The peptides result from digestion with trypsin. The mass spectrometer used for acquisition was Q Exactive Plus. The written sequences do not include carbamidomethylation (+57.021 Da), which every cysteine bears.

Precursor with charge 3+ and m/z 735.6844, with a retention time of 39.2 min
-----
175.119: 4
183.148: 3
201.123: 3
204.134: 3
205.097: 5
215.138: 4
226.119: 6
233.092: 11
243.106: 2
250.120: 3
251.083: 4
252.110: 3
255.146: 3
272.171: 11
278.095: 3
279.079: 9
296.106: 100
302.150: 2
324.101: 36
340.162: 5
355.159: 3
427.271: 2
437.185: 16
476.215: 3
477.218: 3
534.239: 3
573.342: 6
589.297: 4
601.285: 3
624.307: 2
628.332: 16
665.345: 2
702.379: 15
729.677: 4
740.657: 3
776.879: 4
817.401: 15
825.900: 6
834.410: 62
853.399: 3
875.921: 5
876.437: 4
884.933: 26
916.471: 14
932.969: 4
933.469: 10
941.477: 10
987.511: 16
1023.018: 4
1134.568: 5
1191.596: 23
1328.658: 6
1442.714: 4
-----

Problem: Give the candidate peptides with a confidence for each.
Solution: CYITPQNHGFAVDESTLPR [0.99]

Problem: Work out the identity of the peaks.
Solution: 175.119 is y1, 272.171 is y2, 702.379 is y6, 817.401 is y7, 916.471 is y8, 987.511 is y9, 1134.568 is y10, 1191.596 is y11, 1328.658 is y12, 1442.714 is y13, 834.410 is y15++, 884.933 is y16++, 941.477 is y17++, 324.101 is b2, 437.185 is b3, 255.146 is y2-NH3, 776.879 is y14-H2O++, 825.900 is y15-NH3++, 875.921 is y16-H2O++, 932.969 is y17-NH3++, 296.106 is a2, 729.677 is precursor-H2O+++, 205.097 is GF internal, 215.138 is IT internal, 226.119 is PQ internal, 252.110 is NH internal, 340.162 is PQN internal, 477.218 is PQNH internal, 534.239 is PQNHG internal

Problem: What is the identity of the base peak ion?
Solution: What appears at m/z 296.106 is a2, namely the first 2 residues (CY), charge 1+, minus CO.

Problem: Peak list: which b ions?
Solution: b2 and b3.

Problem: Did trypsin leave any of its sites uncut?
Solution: None present.